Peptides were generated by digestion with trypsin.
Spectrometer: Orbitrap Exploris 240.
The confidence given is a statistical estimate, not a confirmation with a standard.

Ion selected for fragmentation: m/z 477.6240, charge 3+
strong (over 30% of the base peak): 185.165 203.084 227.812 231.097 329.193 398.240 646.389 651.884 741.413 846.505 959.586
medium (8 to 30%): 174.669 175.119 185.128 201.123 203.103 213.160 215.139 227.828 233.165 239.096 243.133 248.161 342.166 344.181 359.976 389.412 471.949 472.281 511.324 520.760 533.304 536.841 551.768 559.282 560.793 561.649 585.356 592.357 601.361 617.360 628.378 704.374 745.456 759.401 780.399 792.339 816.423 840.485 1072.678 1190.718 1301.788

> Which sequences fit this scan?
{"KTEILTVIRETK": 0.99}

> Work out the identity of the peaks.
y2 248.161, y4 533.304, y5 646.389, y6 745.456, y7 846.505, y8 959.586, y9 1072.678, y9^2 536.841, y10^2 601.361, y11^2 651.884, b4 472.281, b5 585.356, b10^2 592.357, y5-H2O 628.378, b3-NH3 342.166, prec-NH3^3 471.949, internal TEI 344.181

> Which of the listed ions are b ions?
b4, b5 and b10.